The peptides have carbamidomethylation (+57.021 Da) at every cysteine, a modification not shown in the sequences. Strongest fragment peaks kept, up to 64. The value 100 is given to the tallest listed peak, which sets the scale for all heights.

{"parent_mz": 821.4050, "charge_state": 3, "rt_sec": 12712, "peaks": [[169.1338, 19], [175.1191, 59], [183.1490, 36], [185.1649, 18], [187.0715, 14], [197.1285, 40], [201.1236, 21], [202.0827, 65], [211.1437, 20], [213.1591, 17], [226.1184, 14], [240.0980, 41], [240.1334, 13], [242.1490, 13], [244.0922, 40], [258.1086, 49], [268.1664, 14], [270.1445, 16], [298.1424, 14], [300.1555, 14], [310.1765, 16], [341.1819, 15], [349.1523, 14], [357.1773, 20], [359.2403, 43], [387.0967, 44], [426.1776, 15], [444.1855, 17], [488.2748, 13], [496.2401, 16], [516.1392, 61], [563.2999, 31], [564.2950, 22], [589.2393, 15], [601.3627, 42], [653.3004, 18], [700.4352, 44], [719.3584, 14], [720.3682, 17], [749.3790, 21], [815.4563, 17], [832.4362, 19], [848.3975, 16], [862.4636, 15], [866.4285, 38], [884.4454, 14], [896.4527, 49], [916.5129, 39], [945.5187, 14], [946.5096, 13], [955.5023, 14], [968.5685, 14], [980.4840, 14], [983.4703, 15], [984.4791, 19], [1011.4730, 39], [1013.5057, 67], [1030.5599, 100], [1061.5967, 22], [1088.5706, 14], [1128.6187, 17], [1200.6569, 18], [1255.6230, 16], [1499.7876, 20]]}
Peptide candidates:
1) EQWYAGINPSDGINSEVLEAIR at M+1 (85%)
Elemental formula: C108H165N29O37; Theoretical neutral mass: 2460.1921 Da; Protein match: Mitotic interactor and substrate of PLK1 (MISP, Q8IVT2); Protein's organism: Homo sapiens; Order taken from the database: E1-Q2, Y4-I7, P9-D11, G12-I13, S15-E16, A20-I21
Peak identities:
1030.5599	y9
175.1191	y1
258.1086	b2
700.4352	y6
359.2403	y3
601.3627	y5
240.0980	b2-H2O
916.5129	y8
1499.7876	y14
1200.6569	y11
444.1855	b3
848.3975	b7
426.1776	b3-H2O
589.2393	b4-H2O
242.1490	int. AGI
488.2748	y4

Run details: organism=Homo sapiens. enzyme=trypsin. Tandem mass spectra were obtained by HCD.